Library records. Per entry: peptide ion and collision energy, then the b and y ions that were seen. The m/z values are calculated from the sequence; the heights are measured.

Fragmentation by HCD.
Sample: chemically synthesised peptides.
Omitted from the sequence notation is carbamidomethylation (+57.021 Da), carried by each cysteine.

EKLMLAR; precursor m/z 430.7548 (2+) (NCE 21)
<pre>
175.119 6 <y1>
246.156 16 <y2>
258.145 7 <b2>
302.186 2 <y5++>
359.240 32 <y3>
366.233 22 <y6++>
371.229 15 <b3>
490.281 56 <y4>
502.269 2 <b4>
603.365 100 <y5>
615.353 1 <b5>
686.391 1 <b6>
731.460 1 <y6>
</pre>

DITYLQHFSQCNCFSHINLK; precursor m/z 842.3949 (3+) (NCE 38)
<pre>
147.113 78 <y1>
229.118 100 <b2>
260.197 48 <y2>
330.166 74 <b3>
374.240 79 <y3>
487.324 35 <y4>
493.229 12 <b4>
624.383 13 <y5>
711.415 33 <y6>
858.483 15 <y7>
896.406 10 <y14++>
1018.499 36 <b8>
1018.514 36 <y8>
1132.557 11 <y9>
</pre>

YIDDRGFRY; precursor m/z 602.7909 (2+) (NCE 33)
<pre>
182.081 2 <y1>
277.155 2 <b2>
338.182 1 <y2>
349.690 22 <y5++>
392.182 1 <b3>
407.204 35 <y6++>
464.717 4 <y7++>
485.251 1 <y3>
507.209 1 <b4>
512.254 7 <b8++>
521.259 100 <y8++>
542.272 5 <y4>
663.310 2 <b5>
698.373 1 <y5>
720.331 1 <b6>
867.400 2 <b7>
928.427 1 <y7>
</pre>

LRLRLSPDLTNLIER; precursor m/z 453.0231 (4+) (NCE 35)
<pre>
175.119 14 <y1>
209.126 1 <y3++>
247.169 1 <b6+++>
265.668 1 <y4++>
270.192 2 <b2>
304.162 30 <y2>
317.863 1 <b8+++>
322.690 1 <y5++>
326.734 1 <b5++>
370.250 5 <b6++>
389.240 1 <b10+++>
417.246 32 <y3>
418.777 1 <b7++>
464.949 1 <b12+++>
476.290 100 <b8++>
530.330 11 <y4>
532.832 20 <b9++>
539.378 1 <b4>
583.356 9 <b10++>
640.378 26 <b11++>
644.373 10 <y5>
696.920 2 <b12++>
745.420 1 <y6>
951.573 1 <b8>
</pre>

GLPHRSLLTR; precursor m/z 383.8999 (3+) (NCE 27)
<pre>
171.113 4 <b2>
175.119 2 <y1>
268.166 1 <b3>
276.167 1 <y2>
281.166 1 <b5++>
295.187 1 <y5++>
373.238 3 <y6++>
389.251 1 <y3>
441.767 17 <y7++>
490.293 100 <y8++>
589.367 1 <y5>
</pre>

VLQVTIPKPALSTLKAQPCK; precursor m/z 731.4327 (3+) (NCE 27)
<pre>
147.113 4 <y1>
213.160 17 <b2>
341.218 43 <b3>
404.196 15 <y3>
440.287 9 <b4>
473.263 2 <y8++>
516.779 3 <y9++>
532.255 2 <y4>
541.334 6 <b5>
603.292 10 <y5>
654.419 4 <b6>
657.366 16 <y12++>
721.413 3 <y13++>
769.940 100 <y14++>
826.482 18 <y15++>
831.022 2 <b16++>
844.471 4 <y7>
877.006 61 <y16++>
926.540 49 <y17++>
945.519 2 <y8>
990.569 26 <y18++>
1032.551 4 <y9>
1313.725 7 <y12>
1538.872 3 <y14>
</pre>

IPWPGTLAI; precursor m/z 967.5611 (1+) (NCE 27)
<pre>
211.144 4 <b2>
397.223 9 <b3>
494.276 3 <b4>
571.345 100 <y6>
652.345 7 <b6>
757.424 23 <y7>
765.429 12 <b7>
836.466 21 <b8>
854.477 15 <y8>
</pre>

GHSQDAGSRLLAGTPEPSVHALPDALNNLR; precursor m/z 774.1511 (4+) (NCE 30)
<pre>
175.119 5 <y1>
195.088 51 <b2>
282.120 11 <b3>
288.203 1 <y2>
448.702 2 <b9++>
456.749 4 <y8++>
505.244 3 <b10++>
516.289 2 <y4>
525.205 4 <b5>
561.786 4 <b11++>
596.242 2 <b6>
597.305 3 <b12++>
617.339 11 <y11++>
625.815 3 <b13++>
629.373 1 <y5>
658.013 1 <y19+++>
666.664 12 <b20+++>
666.873 1 <y12++>
676.339 11 <b14++>
690.344 13 <b21+++>
700.410 21 <y6>
710.389 2 <y13++>
724.866 1 <b15++>
728.038 3 <b22+++>
758.915 9 <y14++>
760.389 2 <b23+++>
789.387 13 <b16++>
815.437 5 <y7>
857.133 3 <y25+++>
871.963 4 <y16++>
881.429 7 <b18++>
895.475 7 <y26+++>
912.490 100 <y8>
930.964 7 <b19++>
938.161 3 <y27+++>
950.997 2 <y18++>
967.172 11 <y28+++>
986.516 3 <y19++>
1025.574 27 <y9>
1096.611 27 <y10>
1122.565 2 <b11>
1193.602 1 <b12>
1233.670 9 <y11>
1250.624 2 <b13>
1332.738 1 <y12>
1351.671 3 <b14>
1516.823 1 <y14>
1577.767 2 <b16>
</pre>

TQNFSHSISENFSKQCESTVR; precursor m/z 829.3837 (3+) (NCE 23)
<pre>
175.119 15 <y1>
230.114 46 <b2>
344.156 11 <b3>
547.767 11 <y9++>
623.278 10 <b11++>
678.322 18 <y11++>
715.316 13 <b6>
751.340 19 <y6>
786.360 21 <y13++>
842.902 19 <y14++>
879.399 38 <y7>
886.418 38 <y15++>
954.947 30 <y16++>
998.463 62 <y17++>
1071.997 16 <y18++>
1094.526 19 <y9>
1129.019 100 <y19++>
1131.506 14 <b10>
1245.549 12 <b11>
</pre>

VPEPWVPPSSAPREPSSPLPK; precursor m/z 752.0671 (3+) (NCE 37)
<pre>
147.113 9 <y1>
197.128 16 <b2>
244.166 59 <y2>
326.171 9 <b3>
357.250 1 <y3>
423.224 1 <b4>
454.302 3 <y4>
609.303 9 <b5>
633.346 1 <y12++>
676.862 2 <y13++>
700.870 2 <b13++>
708.372 6 <b6>
725.388 20 <y14++>
773.915 100 <y15++>
823.449 10 <y16++>
900.949 1 <b17++>
965.015 3 <y18++>
1107.616 5 <y10>
1178.653 4 <y11>
1265.685 1 <y12>
1352.717 4 <y13>
1449.770 8 <y14>
1529.775 1 <b14>
1546.822 17 <y15>
1645.891 1 <y16>
</pre>

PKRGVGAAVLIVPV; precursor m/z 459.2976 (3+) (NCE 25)
<pre>
118.086 1 <y1>
215.139 100 <y2>
226.155 1 <b2>
314.207 2 <y3>
333.706 1 <b7++>
369.224 1 <b8++>
382.256 1 <b3>
418.759 10 <b9++>
475.301 52 <b10++>
531.843 69 <b11++>
538.346 1 <b5>
581.377 39 <b12++>
595.367 1 <b6>
666.405 1 <b7>
737.442 1 <b8>
836.510 2 <b9>
949.594 4 <b10>
1062.678 2 <b11>
</pre>